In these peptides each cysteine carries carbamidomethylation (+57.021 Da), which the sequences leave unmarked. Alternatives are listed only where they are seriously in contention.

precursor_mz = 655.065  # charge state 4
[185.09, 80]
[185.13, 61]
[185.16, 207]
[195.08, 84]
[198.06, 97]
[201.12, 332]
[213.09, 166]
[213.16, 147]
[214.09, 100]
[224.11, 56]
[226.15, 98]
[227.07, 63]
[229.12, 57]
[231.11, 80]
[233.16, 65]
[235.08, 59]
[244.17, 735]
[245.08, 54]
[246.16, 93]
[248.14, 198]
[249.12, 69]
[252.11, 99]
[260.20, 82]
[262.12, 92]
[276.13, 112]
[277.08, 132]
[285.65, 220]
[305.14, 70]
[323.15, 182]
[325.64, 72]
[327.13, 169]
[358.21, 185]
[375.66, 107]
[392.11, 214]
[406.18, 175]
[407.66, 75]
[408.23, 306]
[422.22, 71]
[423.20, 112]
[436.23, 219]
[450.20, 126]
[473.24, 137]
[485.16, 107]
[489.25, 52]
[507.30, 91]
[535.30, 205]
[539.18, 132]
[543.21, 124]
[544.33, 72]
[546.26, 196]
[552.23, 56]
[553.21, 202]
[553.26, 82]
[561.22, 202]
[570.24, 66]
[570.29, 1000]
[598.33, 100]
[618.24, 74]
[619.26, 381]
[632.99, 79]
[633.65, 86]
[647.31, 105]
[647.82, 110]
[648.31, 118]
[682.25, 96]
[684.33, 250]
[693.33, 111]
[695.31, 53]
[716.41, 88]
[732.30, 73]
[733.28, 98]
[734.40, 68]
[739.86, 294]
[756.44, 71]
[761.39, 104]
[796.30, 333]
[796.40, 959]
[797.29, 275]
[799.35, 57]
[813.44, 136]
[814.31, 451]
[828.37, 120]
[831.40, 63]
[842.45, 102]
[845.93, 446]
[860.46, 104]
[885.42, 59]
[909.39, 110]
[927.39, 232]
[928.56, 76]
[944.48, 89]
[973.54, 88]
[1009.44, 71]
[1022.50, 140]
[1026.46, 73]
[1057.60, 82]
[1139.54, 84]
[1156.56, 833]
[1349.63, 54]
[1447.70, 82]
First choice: QFFM[Oxidation]EDIVLANHPDIFNPDNPK
Chance of being right: 99%
Calculated mass: 2616.2319 Da
Share of listed intensity explained: 69%
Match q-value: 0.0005
Taxon: Homo sapiens
Observed mass: 2616.231 Da
Residues whose order the peaks leave open: Q1-F2, E5-D6, A10-N11, P13-D14, P21-K22
Peak identities: 244.17 (y2), 358.21 (y3), 473.24 (y4), 570.29 (y5), 285.65 (y5^2), 684.33 (y6), 831.40 (y7), 944.48 (y8), 1156.56 (y10), 647.31 (y11^2), 739.86 (y13^2), 796.40 (y14^2), 845.93 (y15^2), 276.13 (b2), 423.20 (b3), 570.24 (b4), 814.31 (b6), 927.39 (b7), 1026.46 (b8), 1139.54 (b9), 226.15 (y2-18), 553.26 (y5-17), 406.18 (b3-17), 552.23 (b4-18), 553.21 (b4-17), 682.25 (b5-17), 796.30 (b6-18), 797.29 (b6-17), 909.39 (b7-18), 1009.44 (b8-17), 828.37 (b14-18^2), 248.14 (a2), 185.09 (int. PD-28), 185.13 (int. LA), 185.16 (int. IV-28), 201.12 (int. DI-28), 213.09 (int. PD), 213.16 (int. IV), 224.11 (int. NH-28), 227.07 (int. ED-18), 229.12 (int. DI), 245.08 (int. ED), 252.11 (int. NH), 262.12 (int. FN), 277.08 (int. M[Oxidation]E), 323.15 (int. ANH), 327.13 (int. NPD), 392.11 (int. M[Oxidation]ED), 436.23 (int. LANH), 539.18 (int. FM[Oxidation]ED), 647.82 (y11^2 13C), 648.31 (y11^2 13C2)

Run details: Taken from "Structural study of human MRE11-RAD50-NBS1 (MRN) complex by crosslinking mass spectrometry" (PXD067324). Sample from Homo sapiens. Recorded for this sample: material: purified recombinant MRN complex with ATM and DNA; strain: Expi293F (expression host); treatment: BS3 crosslinking with 80 bp dsDNA, ATP and ATM; extract: in-gel trypsin digest. Digestion: trypsin. MS instrument: Orbitrap Exploris 480. Fragment peaks have been charge-reduced to 1+ wherever their charge could be determined.